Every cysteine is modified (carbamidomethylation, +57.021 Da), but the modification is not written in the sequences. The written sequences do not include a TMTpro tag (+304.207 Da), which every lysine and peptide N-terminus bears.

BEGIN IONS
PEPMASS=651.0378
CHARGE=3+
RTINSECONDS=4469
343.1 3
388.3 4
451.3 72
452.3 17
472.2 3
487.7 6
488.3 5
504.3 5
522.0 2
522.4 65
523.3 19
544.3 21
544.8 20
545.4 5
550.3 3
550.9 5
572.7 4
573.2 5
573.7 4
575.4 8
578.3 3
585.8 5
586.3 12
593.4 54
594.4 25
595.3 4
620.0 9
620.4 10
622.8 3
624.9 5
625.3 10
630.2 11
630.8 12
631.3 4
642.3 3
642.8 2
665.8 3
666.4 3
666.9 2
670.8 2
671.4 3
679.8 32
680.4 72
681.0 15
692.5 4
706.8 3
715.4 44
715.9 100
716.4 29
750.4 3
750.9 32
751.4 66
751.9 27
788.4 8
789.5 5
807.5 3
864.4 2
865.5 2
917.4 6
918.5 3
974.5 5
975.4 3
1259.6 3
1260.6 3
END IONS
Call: TGDPIEGLGDVAAK, 99%
PTMs: only the fixed ones | Formula: C73[13C]14H145N17[15N]4O28 | Calculated mass: 1950.0919 Da | Error: -0.2 ppm | Share of listed intensity explained: 57% | Bonds covered: 10 of 13 | Protein: Phosphoribosylamine--glycine ligase (purD, A0A291QBS9) | Residues: 384-397 | Taxon: Streptomyces formicae | Precursor neutral mass: 1950.092 Da | Order not fixed by the main ion series: T1-D3, P4-I5
Fragment assignments: 451.3 (y1) | 522.4 (y2) | 593.4 (y3) | 692.5 (y4) | 807.5 (y5) | 864.4 (y6) | 578.3 (b3) | 788.4 (b5) | 917.4 (b6) | 974.5 (b7) | 487.7 (b7(2+)) | 544.3 (b8(2+)) | 1259.6 (b10) | 630.8 (b10(2+)) | 680.4 (b11(2+)) | 715.4 (b12(2+)) | 751.4 (b13(2+)) | 504.3 (y2-H2O) | 575.4 (y3-H2O) | 550.3 (a3) | 452.3 (y1 iso1) | 523.3 (y2 iso1) | 594.4 (y3 iso1) | 918.5 (b6 iso1) | 975.4 (b7 iso1)

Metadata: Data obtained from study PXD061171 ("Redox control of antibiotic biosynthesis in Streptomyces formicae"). Material from Streptomyces formicae was analysed. Experimental condition: material: whole-cell biomass; medium: SFM agar; time: 5 days growth. Protease for the digest: trypsin. Instrument: Orbitrap Eclipse (fragmentation by CID). MS2 resolution: low (0.5 m/z tolerance).